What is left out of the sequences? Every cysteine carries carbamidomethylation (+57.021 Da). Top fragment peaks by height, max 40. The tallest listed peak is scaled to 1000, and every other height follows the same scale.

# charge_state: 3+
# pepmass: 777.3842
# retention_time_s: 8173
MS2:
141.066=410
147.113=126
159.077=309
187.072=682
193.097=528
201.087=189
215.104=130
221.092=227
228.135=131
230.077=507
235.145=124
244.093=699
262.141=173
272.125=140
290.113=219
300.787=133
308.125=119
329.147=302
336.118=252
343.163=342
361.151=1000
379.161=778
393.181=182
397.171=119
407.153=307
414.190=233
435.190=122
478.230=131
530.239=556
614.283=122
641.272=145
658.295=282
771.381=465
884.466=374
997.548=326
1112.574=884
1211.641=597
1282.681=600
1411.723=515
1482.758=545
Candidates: {"ADGYVDNLAEAVDLLLQHMDK": "99%"}
Modified residues: none | Calculated monoisotopic mass: 2329.1260 Da | Share of listed intensity explained: 81% | Bonds covered: 16 of 20 | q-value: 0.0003 | Stretches of unproven order: A1-D2, V5-L8
Fragment ions:
* 147.113 = y_1+
* 262.141 = y_2+
* 393.181 = y_3+
* 530.239 = y_4+
* 658.295 = y_5+
* 771.381 = y_6+
* 884.466 = y_7+
* 997.548 = y_8+
* 1112.574 = y_9+
* 1211.641 = y_10+
* 1282.681 = y_11+
* 1411.723 = y_12+
* 1482.758 = y_13+
* 187.072 = b_2+
* 244.093 = b_3+
* 407.153 = b_4+
* 641.272 = y_5-NH3+
* 159.077 = a_2+
* 379.161 = a_4+
* 193.097 = int(GY-CO)
* 201.087 = int(AE)
* 215.104 = int(VD)
* 221.092 = int(GY)
* 228.135 = int(NL)
* 230.077 = int(DN)
* 272.125 = int(AEA)
* 329.147 = int(VDN)
* 336.118 = int(DGY)
* 343.163 = int(DNL)
* 435.190 = int(DGYV)

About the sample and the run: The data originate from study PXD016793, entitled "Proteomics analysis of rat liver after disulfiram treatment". Derived from Rattus norvegicus. Sample details: strain: Sprague-Dawley; material: liver; treatment: none (standard diet alone); dose: 0 mg/kg body weight; medium: standard diet; time: 12 weeks. The proteins were cleaved with trypsin. Data were collected with HCD fragmentation on Q Exactive.